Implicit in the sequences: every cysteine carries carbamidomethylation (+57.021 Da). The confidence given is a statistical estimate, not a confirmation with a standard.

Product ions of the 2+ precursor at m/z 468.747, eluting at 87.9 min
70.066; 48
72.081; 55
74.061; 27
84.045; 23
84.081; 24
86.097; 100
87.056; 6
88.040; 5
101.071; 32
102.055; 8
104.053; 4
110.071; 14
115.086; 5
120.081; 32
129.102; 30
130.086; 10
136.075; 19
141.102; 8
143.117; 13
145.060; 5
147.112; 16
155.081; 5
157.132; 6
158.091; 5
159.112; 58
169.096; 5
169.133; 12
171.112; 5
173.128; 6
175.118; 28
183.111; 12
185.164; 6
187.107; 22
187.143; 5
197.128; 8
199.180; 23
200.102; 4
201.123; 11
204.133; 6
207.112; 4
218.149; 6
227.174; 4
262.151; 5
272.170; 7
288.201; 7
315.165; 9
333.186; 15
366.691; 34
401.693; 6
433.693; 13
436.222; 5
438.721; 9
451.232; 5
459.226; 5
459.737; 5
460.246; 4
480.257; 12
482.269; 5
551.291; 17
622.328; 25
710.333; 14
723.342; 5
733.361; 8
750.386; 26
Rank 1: SVQAAFASR
Probability: 99%
Modifications: none; Intensity explained: 43%; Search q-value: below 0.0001; Residues the ladder does not order: S1-V2
Peak annotations: 72.081 = imm V, 84.045 = imm Q-NH3, 101.071 = imm Q, 120.081 = imm F, 158.091 = y1-NH3, 159.112 = a2, 169.096 = b2-H2O, 175.118 = y1, 187.107 = b2, 262.151 = y2, 315.165 = b3, 333.186 = y3, 366.691 = y7-H2O^2+, 459.737 = prec-H2O^2+, 480.257 = y4, 551.291 = y5, 622.328 = y6, 733.361 = y7-NH3, 750.386 = y7

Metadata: Sample conditions: organism: Synechococcus; treatment: cyanophage infection. Enzyme: trypsin. Tandem mass spectra were obtained on Q Exactive by means of HCD fragmentation.